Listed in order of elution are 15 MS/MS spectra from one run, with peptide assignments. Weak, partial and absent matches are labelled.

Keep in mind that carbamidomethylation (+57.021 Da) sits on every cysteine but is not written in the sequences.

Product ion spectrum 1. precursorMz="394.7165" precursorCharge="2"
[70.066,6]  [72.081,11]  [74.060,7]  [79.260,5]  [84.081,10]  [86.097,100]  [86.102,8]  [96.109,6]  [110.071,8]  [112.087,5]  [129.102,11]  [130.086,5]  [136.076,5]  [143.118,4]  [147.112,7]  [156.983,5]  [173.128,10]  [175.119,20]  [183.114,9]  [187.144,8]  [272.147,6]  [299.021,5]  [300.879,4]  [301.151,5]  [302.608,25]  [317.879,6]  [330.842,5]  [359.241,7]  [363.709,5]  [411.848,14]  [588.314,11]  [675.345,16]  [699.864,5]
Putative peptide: ISNDLAR (75%)
Observed mass: 787.418 Da
Annotation:
imm. L/I: 86.097
imm. R-NH3: 112.087
a2: 173.128
y1: 175.119
b2-H2O: 183.114
y3: 359.241
y5: 588.314
y6: 675.345

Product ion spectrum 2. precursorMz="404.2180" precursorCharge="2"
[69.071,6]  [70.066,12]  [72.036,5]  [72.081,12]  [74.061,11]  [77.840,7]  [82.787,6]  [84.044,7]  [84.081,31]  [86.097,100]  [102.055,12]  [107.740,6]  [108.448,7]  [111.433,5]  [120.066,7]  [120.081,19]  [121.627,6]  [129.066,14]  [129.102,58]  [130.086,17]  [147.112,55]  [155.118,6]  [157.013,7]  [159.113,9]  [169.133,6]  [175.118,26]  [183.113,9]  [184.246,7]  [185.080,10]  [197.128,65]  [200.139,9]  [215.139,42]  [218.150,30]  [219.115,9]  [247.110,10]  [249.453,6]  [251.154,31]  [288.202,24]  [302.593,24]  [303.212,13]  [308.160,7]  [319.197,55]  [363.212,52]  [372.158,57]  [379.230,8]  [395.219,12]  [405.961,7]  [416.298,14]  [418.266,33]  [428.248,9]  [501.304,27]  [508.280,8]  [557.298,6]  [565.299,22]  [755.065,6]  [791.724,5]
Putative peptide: EIM[Oxidation]VTAK (95%)
Error: +0.8 ppm; Share of listed intensity explained: 56%; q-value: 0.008; From protein: ATP citrate synthase (ASPBRDRAFT_113236, A0A1L9V0Q9); Observed mass: 806.421 Da
Annotation:
imm. V: 72.081
imm. T: 74.061
imm. E-H2O: 84.044
imm. K-NH3: 84.081
imm. L/I: 86.097
a1: 102.055
y1-H2O: 129.102
y1-NH3: 130.086
y1: 147.112
y2-H2O: 200.139
a2: 215.139
y2: 218.150
internal M[Oxidation]V-CO: 219.115
internal M[Oxidation]V: 247.110
y3: 319.197
b3-H2O: 372.158
y4: 418.266
y5-CH4SO: 501.304
y5: 565.299

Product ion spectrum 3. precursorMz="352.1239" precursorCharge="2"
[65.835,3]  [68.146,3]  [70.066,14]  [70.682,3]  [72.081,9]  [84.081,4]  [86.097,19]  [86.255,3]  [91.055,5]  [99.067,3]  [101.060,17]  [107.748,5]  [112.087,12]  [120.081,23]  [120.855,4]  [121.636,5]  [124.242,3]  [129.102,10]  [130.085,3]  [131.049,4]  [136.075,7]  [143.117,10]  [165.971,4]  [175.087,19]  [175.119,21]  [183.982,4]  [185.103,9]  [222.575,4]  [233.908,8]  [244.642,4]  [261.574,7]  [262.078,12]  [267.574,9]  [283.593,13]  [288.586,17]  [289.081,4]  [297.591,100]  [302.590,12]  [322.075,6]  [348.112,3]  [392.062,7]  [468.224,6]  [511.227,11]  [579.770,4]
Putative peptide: no confident match
Observed mass: 702.233 Da

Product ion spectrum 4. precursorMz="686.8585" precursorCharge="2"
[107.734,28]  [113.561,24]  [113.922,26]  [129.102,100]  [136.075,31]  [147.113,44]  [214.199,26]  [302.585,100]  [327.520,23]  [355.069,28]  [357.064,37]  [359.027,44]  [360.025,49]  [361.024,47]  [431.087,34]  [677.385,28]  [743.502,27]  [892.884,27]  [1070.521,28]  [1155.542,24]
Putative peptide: unidentified
Observed mass: 1371.702 Da

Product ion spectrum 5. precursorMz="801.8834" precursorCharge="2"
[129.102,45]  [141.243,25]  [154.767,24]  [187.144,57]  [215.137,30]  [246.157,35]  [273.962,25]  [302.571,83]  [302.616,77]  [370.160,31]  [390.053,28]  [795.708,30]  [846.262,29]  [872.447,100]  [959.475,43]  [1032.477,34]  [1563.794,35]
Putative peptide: TLDGEQSPSDGLAQGK (60%)
Observed mass: 1601.752 Da
Annotation:
y1-H2O: 129.102
a2: 187.144
b2: 215.137
y9: 872.447
y10: 959.475

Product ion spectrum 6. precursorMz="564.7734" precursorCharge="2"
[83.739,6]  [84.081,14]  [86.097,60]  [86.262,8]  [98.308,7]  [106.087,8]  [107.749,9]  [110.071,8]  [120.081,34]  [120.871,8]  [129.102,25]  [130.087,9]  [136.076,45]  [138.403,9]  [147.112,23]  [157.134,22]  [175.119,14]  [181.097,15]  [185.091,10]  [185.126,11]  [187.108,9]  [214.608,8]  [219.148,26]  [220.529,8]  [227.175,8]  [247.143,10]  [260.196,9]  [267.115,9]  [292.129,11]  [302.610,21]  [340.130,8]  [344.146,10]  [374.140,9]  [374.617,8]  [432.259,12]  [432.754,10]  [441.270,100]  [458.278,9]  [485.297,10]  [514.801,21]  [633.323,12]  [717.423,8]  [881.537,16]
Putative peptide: YQGFPEM[Oxidation]IK (60%)
Observed mass: 1127.532 Da
Annotation:
imm. K-NH3: 84.081
imm. L/I: 86.097
imm. F: 120.081
y1-H2O: 129.102
y1-NH3: 130.087
imm. Y: 136.076
y1: 147.112
y2: 260.196
b2: 292.129
internal PEM[Oxidation]: 374.140
y5: 633.323

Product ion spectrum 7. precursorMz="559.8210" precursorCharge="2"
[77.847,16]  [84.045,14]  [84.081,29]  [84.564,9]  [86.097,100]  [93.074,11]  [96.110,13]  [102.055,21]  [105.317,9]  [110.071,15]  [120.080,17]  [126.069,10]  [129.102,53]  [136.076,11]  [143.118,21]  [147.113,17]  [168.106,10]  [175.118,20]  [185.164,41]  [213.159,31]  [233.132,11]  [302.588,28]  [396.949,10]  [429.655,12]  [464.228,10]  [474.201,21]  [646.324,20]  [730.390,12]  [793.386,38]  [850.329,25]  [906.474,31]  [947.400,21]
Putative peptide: VLIFNQQTR (75%)
Observed mass: 1117.627 Da
Annotation:
imm. Q-NH3: 84.045
imm. L/I: 86.097
imm. F: 120.080
y1: 175.118
a2: 185.164
b2: 213.159
y5: 646.324
y6: 793.386
y7: 906.474

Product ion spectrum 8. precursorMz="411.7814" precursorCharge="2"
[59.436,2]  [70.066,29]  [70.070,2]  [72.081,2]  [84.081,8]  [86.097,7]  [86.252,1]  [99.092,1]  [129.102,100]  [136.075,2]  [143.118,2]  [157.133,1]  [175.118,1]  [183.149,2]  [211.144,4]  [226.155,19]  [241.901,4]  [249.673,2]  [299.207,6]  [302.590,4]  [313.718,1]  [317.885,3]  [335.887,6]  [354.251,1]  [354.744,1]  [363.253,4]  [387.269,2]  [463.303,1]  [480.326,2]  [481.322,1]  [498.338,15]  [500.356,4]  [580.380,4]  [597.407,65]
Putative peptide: unknown
Observed mass: 821.548 Da

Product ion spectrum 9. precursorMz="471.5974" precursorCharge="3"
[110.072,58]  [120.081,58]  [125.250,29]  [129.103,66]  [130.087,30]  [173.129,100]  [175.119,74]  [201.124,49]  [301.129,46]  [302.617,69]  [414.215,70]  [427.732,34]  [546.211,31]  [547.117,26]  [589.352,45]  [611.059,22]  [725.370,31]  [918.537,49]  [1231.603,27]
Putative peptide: no reliable match
Observed mass: 1411.770 Da

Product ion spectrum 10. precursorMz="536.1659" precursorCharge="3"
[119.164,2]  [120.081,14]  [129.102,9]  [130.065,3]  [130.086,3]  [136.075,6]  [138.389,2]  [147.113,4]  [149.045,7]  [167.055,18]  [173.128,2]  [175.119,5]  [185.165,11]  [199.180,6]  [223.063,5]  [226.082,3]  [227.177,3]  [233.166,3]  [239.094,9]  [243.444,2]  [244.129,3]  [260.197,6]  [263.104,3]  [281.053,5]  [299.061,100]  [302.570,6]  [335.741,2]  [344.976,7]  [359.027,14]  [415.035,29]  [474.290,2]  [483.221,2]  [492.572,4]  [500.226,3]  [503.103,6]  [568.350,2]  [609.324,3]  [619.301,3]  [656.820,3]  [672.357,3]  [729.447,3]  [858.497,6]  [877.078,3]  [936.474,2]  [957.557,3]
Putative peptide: unassigned
Observed mass: 1605.476 Da

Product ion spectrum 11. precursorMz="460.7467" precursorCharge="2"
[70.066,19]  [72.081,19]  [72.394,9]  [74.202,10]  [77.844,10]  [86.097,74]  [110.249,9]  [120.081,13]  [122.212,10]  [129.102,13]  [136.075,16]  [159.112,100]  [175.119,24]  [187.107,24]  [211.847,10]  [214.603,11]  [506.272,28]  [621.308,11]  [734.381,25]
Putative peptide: SVLDSMLR (85%)
Error: -0.9 ppm; Share of listed intensity explained: 70%; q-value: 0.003; From protein: glycine--tRNA ligase (ASPBRDRAFT_58086, A0A1L9UB14); Observed mass: 919.479 Da
Annotation:
imm. V: 72.081
imm. L/I: 86.097
a2: 159.112
y1: 175.119
b2: 187.107
y4: 506.272
y5: 621.308
y6: 734.381

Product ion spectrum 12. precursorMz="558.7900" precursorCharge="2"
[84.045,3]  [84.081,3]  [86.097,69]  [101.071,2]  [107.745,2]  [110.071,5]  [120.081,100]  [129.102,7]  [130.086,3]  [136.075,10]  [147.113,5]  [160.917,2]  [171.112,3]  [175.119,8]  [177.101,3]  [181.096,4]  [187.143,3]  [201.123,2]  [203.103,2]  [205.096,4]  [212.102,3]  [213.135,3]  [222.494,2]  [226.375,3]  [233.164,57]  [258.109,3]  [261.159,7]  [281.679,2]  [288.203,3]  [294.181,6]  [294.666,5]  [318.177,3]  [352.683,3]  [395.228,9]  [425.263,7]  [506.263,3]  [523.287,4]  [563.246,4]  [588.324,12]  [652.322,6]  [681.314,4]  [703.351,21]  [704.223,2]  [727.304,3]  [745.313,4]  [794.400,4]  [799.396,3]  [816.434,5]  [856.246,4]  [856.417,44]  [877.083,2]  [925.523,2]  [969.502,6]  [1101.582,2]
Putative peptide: IFFEGQTFK (70%)
Observed mass: 1115.565 Da
Annotation:
imm. E-H2O: 84.045
imm. K-NH3: 84.081
imm. L/I: 86.097
imm. Q: 101.071
imm. F: 120.081
y1-H2O: 129.102
y1-NH3: 130.086
y1: 147.113
a2: 233.164
b2: 261.159
y2: 294.181
y3: 395.228
y4-NH3: 506.263
y4: 523.287
y7: 856.417
Likely also present: M[Oxidation]PNTLGDLIDYHLR [z=3] - y1 175.119, y2 288.203, y3 425.263, y4 588.324, y5 703.351, b7 745.313, y6 816.434

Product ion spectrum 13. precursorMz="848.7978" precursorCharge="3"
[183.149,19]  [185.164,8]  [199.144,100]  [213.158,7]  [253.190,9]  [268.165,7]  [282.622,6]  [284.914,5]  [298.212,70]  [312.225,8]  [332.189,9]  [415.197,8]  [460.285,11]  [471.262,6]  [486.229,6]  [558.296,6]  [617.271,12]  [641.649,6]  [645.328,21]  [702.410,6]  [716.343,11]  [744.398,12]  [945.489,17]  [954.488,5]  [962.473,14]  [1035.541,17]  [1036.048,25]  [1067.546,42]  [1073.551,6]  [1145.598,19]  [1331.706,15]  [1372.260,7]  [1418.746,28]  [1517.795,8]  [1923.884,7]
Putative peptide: not identified
Observed mass: 2543.372 Da

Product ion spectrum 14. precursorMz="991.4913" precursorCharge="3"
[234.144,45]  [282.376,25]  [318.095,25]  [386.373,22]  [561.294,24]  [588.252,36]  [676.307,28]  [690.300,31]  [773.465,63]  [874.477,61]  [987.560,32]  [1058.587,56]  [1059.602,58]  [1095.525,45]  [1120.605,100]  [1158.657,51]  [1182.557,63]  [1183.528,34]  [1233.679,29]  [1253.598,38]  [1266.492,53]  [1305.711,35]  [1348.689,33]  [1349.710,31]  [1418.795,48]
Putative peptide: no peptide assigned
Observed mass: 2971.452 Da

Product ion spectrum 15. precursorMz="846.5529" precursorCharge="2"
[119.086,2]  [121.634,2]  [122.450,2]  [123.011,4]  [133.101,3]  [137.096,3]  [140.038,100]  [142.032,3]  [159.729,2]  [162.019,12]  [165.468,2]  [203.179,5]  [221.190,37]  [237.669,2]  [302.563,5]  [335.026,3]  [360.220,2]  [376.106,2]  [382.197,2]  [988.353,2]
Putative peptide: none found
Observed mass: 1691.091 Da

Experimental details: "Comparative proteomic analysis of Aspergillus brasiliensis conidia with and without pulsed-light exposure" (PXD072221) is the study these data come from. Sample species: Aspergillus brasiliensis CBS 101740. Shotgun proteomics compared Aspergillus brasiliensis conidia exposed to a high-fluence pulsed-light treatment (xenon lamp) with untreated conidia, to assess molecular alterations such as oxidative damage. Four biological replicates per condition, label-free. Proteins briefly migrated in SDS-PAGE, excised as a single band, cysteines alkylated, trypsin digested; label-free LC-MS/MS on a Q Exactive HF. Enzymatic digestion was performed using trypsin. Run on Q Exactive HF.